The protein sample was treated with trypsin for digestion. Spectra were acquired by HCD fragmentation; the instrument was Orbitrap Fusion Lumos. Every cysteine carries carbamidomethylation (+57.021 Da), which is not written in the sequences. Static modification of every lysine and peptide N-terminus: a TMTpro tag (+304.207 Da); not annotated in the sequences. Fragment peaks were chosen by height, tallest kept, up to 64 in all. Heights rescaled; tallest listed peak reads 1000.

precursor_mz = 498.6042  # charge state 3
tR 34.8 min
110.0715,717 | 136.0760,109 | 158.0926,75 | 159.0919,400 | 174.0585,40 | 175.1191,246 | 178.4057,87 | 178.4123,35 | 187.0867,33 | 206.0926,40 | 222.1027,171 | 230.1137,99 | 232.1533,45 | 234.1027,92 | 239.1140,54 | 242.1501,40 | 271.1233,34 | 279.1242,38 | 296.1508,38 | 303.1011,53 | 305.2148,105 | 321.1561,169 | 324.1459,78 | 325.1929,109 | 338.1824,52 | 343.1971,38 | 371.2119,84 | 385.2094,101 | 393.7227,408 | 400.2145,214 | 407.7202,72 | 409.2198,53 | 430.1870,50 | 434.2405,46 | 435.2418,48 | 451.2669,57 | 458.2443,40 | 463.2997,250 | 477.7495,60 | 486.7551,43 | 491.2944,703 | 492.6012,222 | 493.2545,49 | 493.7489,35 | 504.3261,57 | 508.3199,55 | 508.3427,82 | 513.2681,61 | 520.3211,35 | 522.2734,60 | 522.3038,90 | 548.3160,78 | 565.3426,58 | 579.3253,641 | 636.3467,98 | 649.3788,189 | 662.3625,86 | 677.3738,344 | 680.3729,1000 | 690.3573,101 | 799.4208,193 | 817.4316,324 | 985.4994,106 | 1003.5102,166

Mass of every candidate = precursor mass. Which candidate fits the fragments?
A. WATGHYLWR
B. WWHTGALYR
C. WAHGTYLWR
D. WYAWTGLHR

B (WWHTGALYR). The counts of b and y ions that match are 3 for A, 15 for B, 3 for C and 4 for D.

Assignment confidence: 99%
Annotated peaks:
ion	m/z
y1	175.1191
y2	338.1824
y3	451.2669
y4	522.3038
y5	579.3253
y6	680.3729
y7	817.4316
y7++	409.2198
y8	1003.5102
b1	491.2944
b2	677.3738
b3++	407.7202
b4++	458.2443
b5++	486.7551
b6++	522.2734
y1-NH3	158.0926
y2-NH3	321.1561
y3-NH3	434.2405
y6-H2O	662.3625
y7-H2O	799.4208
y7-H2O++	400.2145
y8-H2O	985.4994
y8-H2O++	493.2545
y8-NH3++	493.7489
b5-H2O++	477.7495
b6-H2O++	513.2681
a1	463.2997
a2	649.3788
p-H2O+++	492.6012
internal-TGA	230.1137
internal-HT	239.1140
internal-GAL	242.1501
internal-WH-CO	296.1508
internal-WH	324.1459
internal-TGAL	343.1971
immonium H	110.0715
immonium Y	136.0760
immonium W	159.0919
cleaved tag	305.2148